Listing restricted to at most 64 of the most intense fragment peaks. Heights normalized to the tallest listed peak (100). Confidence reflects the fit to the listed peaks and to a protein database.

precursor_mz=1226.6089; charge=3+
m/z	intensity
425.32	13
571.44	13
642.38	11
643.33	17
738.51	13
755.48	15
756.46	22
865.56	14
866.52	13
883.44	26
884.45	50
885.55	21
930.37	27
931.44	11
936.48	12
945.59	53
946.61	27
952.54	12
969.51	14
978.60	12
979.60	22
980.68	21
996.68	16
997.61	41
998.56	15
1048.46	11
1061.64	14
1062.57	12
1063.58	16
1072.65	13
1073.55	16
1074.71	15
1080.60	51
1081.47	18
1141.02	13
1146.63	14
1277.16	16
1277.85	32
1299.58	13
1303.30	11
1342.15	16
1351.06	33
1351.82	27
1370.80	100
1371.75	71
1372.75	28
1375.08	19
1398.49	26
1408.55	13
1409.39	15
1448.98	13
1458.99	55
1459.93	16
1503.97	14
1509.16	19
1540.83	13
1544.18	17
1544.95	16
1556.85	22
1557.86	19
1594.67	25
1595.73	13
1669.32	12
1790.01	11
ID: MPNFTAVTDFPLNPTGK[Carboxymethyl]TMWPEAGAPGAFIAVDR
How sure: very low
Other contenders: -
What each peak is:
425.32	13	?
571.44	13	?
642.38	11	?
643.33	17	?
738.51	13	?
755.48	15	?
756.46	22	?
865.56	14	?
866.52	13	?
883.44	26	?
884.45	50	?
885.55	21	?
930.37	27	?
931.44	11	?
936.48	12	b17-H2O 2+
945.59	53	y9
946.61	27	y9 isotope
952.54	12	?
969.51	14	?
978.60	12	?
979.60	22	?
980.68	21	?
996.68	16	?
997.61	41	?
998.56	15	?
1048.46	11	?
1061.64	14	b19 2+
1062.57	12	?
1063.58	16	?
1072.65	13	?
1073.55	16	y11
1074.71	15	?
1080.60	51	?
1081.47	18	?
1141.02	13	?
1146.63	14	?
1277.16	16	?
1277.85	32	y24 2+
1299.58	13	?
1303.30	11	b23 2+
1342.15	16	?
1351.06	33	y25 2+
1351.82	27	?
1370.80	100	y14
1371.75	71	y14 isotope
1372.75	28	?
1375.08	19	?
1398.49	26	?
1408.55	13	y26 2+
1409.39	15	?
1448.98	13	?
1458.99	55	y27 2+
1459.93	16	?
1503.97	14	?
1509.16	19	y28 2+
1540.83	13	?
1544.18	17	y29 2+ or b29-H2O 2+
1544.95	16	?
1556.85	22	y15
1557.86	19	y15 isotope
1594.67	25	y30 2+
1595.73	13	?
1669.32	12	?
1790.01	11	?

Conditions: Sample conditions: organism: Bdellovibrio bacteriovorus; material: cells; extract: sucrose gradient top fraction (soluble cytosolic proteins); method: LTQ Orbitrap Velos, CID, 120 min stepped gradient. Digestion: trypsin. Ions fragmented via CID. MS2 resolution: low (0.5 m/z tolerance).